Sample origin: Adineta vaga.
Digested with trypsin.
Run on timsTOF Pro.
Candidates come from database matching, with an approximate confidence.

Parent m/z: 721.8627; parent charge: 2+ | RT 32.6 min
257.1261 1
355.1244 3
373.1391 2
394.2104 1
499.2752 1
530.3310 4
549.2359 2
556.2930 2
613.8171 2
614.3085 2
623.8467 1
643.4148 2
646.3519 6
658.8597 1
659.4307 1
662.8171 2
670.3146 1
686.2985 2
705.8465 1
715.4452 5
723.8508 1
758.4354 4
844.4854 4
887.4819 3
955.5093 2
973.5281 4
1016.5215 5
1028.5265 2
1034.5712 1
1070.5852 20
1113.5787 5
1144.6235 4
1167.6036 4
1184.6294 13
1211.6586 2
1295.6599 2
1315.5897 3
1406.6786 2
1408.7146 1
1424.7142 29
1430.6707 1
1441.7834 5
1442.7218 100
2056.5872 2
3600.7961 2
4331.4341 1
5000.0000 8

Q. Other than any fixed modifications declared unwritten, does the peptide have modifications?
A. Modifications to report: none.

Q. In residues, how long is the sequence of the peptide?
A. The peptide is 12 residues long.

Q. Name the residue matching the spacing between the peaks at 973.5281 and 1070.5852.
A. With a residue mass of 97.0528, proline (P) matches the gap of 97.0571.

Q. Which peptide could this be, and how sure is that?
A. EENPEEGKELLR, probability 99%

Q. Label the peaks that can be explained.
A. b3-H2O 355.12, b3 373.14, y4 530.33, y6 715.45, y7 844.49, y8-H2O 955.51, y8 973.53, y9 1070.59, y10-NH3 1167.60, y10 1184.63, y11-H2O 1295.66, prec 1442.72